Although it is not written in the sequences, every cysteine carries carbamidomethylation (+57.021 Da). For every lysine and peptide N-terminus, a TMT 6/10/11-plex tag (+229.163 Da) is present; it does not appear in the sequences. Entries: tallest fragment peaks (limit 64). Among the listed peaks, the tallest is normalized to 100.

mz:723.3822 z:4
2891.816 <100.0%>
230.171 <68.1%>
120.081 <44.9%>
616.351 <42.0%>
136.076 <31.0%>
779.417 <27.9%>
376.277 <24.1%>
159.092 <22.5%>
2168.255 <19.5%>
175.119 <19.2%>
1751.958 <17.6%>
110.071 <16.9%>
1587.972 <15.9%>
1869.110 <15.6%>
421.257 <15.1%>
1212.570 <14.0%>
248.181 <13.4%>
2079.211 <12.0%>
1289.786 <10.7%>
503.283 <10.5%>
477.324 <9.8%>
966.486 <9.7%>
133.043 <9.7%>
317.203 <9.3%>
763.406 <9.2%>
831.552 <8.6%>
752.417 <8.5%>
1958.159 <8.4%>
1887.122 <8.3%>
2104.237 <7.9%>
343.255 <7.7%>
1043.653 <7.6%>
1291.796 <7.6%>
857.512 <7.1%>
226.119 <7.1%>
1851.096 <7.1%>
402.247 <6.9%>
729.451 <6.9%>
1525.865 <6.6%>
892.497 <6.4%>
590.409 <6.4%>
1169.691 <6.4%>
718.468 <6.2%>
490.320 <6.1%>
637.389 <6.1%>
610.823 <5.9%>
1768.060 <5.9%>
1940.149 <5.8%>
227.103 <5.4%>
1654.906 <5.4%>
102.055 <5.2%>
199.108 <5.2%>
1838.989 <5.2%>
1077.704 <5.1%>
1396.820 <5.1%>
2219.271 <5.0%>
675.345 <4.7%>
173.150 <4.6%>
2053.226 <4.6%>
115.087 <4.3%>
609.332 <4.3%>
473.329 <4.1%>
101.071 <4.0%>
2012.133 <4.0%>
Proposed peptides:
1. ITGDYLCSPEENIYKIDFVR (confident, 99%)
Matched intensity: 40%; Source protein: Protein unc-119 homolog A (UNC119, Q13432); Organism: Homo sapiens; Precursor neutral mass: 2889.500 Da
Annotated peaks:
175.119	y1
421.257	y3
1169.691	y7
1396.820	y9
1525.865	y10
1654.906	y11
1751.958	y12
1838.989	y13
343.255	b1
616.351	b4
779.417	b5
892.497	b6
473.329	a3
102.055	imm E
120.081	imm F
133.043	imm C(cam)
136.076	imm Y
230.171	intact tag

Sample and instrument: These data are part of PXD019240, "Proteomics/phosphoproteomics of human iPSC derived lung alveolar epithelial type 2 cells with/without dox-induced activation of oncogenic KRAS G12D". Organism of origin: Homo sapiens. For digestion, trypsin was used. The mass spectrometer used for acquisition was Q Exactive HF-X. Fragments with a clear isotope pattern were recalculated as singly charged ions.